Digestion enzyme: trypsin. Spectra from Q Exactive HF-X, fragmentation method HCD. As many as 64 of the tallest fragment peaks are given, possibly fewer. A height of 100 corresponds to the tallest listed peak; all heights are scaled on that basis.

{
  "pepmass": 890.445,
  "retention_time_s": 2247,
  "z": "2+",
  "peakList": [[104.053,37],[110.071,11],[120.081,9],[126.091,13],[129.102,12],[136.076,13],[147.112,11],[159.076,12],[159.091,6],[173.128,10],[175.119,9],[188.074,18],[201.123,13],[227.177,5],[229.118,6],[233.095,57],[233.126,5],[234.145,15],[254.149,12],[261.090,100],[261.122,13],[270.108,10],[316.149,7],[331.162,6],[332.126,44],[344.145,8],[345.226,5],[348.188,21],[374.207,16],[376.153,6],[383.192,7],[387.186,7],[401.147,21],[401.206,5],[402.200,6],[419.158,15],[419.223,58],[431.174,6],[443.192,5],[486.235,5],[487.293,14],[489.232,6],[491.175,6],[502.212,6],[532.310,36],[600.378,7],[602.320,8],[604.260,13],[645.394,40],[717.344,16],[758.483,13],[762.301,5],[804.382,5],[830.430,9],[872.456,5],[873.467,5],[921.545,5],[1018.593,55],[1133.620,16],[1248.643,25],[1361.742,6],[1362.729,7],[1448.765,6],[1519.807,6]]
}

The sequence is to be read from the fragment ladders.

A precursor at m/z 890.445 with charge 2+ means a neutral mass of 1778.875 Da.

y ions: C-terminus first, starting mass water plus a proton (19.018):
y1 147.112: +128.094 = K
y2 234.145: +87.033 = S
y3 348.188: +114.043 = N
y4 419.223: +71.035 = A
y5 532.310: +113.087 = L/I
y6 645.394: +113.084 = L/I
y7 758.483: +113.089 = L/I
y8 921.545: +163.062 = Y
y9 1018.593: +97.048 = P
y10 1133.620: +115.027 = D
y11 1248.643: +115.023 = D
y12 1361.742: +113.099 = L/I
y13 1448.765: +87.023 = S
y14 1519.807: +71.042 = A
Beyond the last y ion, up to the whole peptide (MH+): 260.08 = a gap that could be E + M

b series, read from the N-terminus, starting from a proton (1.007):
b2 261.090: +260.083 = a gap that could be E + M
b3 332.126: +71.036 = A
b4 419.158: +87.032 = S
b ion 762.301: +343.143 = a gap, not read here

Putting the steps together: {260.083}ASLDDPYLLLANSK. This is not a full sequence. Any L could be I.

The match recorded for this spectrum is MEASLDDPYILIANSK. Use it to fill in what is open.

ME weighs 260.083, for the gap of 260.083.
Peptide mass: 1778.876 Da (calculated).

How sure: 99%
Fragment ions: 147.112 (y_1); 234.145 (y_2); 348.188 (y_3); 419.223 (y_4); 532.310 (y_5); 645.394 (y_6); 758.483 (y_7); 921.545 (y_8); 1018.593 (y_9); 1133.620 (y_10); 1248.643 (y_11); 1361.742 (y_12); 1448.765 (y_13); 1519.807 (y_14); 261.090 (b_2); 332.126 (b_3); 419.158 (b_4); 762.301 (b_7); 129.102 (y_1-H2O); 331.162 (y_3-NH3); 402.200 (y_4-NH3); 401.147 (b_4-H2O); 233.095 (a_2); 159.076 (int(AS)); 173.128 (int(SL-CO)); 201.123 (int(SL)); 227.177 (int(IL)); 229.118 (int(LD)); 233.126 (int(PY-CO)); 261.122 (int(PY)); 316.149 (int(SLD)); 344.145 (int(LDD)); 374.207 (int(PYI)); 376.153 (int(DPY)); 387.186 (int(ASLD)); 401.206 (int(EASL)); 431.174 (int(SLDD)); 487.293 (int(PYIL)); 489.232 (int(DPYI)); 491.175 (int(DDPY)); 600.378 (int(PYILI)); 104.053 (imm. M); 136.076 (imm. Y)